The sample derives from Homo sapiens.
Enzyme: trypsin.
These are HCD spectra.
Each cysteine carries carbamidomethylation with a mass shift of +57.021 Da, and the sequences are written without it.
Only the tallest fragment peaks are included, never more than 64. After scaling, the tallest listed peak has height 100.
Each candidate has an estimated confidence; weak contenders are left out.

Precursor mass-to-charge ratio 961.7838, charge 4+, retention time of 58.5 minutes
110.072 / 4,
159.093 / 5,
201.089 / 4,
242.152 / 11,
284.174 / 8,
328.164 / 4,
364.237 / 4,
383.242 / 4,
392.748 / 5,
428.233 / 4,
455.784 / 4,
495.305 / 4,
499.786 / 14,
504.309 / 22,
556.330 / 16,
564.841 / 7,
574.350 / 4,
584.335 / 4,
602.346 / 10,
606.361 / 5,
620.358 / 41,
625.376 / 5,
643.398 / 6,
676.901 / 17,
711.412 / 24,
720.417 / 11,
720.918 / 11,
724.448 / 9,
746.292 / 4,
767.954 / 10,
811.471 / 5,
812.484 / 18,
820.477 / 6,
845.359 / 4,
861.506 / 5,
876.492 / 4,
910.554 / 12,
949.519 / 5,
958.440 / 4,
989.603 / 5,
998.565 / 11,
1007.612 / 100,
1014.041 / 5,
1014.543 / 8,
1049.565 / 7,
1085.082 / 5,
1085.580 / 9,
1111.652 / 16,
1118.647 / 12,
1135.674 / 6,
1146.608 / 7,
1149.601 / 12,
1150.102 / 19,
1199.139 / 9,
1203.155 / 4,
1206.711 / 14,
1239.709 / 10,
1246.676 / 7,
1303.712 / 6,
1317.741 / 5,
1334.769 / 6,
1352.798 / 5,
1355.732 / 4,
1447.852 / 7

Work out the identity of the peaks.
mz,ion
284.174,y2
383.242,y3
643.398,y5
910.554,y8
455.784,y8++
1007.612,y9
504.309,y9++
1135.674,y10
1206.711,y11
1334.769,y12
1447.852,y13
1146.608,y21++
1203.155,y22++
1246.676,y23++
364.237,b3
602.346,b5
812.484,b7
998.565,b8
499.786,b8++
1111.652,b9
556.330,b9++
1239.709,b10
620.358,b10++
1352.798,b11
676.901,b11++
720.417,b12++
820.477,b14++
949.519,b16++
1014.041,b17++
1049.565,b18++
1085.082,b19++
1149.601,b20++
1199.139,b21++
1118.647,y10-NH3
1317.741,y12-NH3
584.335,b5-H2O
711.412,b12-H2O++
767.954,b13-H2O++
811.471,b14-H2O++
876.492,b15-NH3++
574.350,a5
201.089,EA internal
242.152,LQ internal
328.164,QAQ internal
428.233,WLQ internal
625.376,PPGIFL internal
110.072,immonium H
159.093,immonium W
720.918,b12++ 13C
1014.543,b17++ 13C
1085.580,b19++ 13C
1150.102,b20++ 13C

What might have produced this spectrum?
#1 LLHTHPIWLQLSLSEEEAAEVLQAQPPGIFLVHK: 99%

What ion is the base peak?
That's y9 at m/z 1007.612, in other words the last 9 residues (PPGIFLVHK), charge 1+.

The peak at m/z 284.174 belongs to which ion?
m/z 284.174: y2, the last 2 residues (HK), charge 1+.

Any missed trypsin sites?
Zero.

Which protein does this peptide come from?
Ras and Rab interactor 2 (RIN2, Q8WYP3), residues 90 to 123.